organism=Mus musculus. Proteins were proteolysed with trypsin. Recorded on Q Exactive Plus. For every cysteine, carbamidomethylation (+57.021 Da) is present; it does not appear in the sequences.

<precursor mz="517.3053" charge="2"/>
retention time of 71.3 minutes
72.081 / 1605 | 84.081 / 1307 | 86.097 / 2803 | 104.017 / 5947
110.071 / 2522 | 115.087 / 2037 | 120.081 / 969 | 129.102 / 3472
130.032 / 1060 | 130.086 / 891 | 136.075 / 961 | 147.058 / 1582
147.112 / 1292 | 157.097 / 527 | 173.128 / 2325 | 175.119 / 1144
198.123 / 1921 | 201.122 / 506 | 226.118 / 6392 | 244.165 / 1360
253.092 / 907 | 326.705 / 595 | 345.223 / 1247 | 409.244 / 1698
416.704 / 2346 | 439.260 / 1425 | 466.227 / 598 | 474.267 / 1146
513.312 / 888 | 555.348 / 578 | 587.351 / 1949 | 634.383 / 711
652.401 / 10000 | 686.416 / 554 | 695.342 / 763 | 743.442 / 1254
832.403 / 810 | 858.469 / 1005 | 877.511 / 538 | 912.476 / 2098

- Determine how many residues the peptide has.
  Peptide length = 10 residues.

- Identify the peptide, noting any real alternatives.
  GVPQPPTLPK, probability 99%

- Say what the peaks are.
  Imm-V: 72.081
Imm-K-NH3: 84.081
Imm-L/I: 86.097
a2: 129.102
y1-NH3: 130.086
y1: 147.112
b2: 157.097
y2: 244.165
y6(2+): 326.705
PPTL internal: 409.244
y8(2+): 439.260
y5: 555.348
y6: 652.401
y8: 877.511

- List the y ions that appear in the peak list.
  y1, y2, y5, y6 and y8.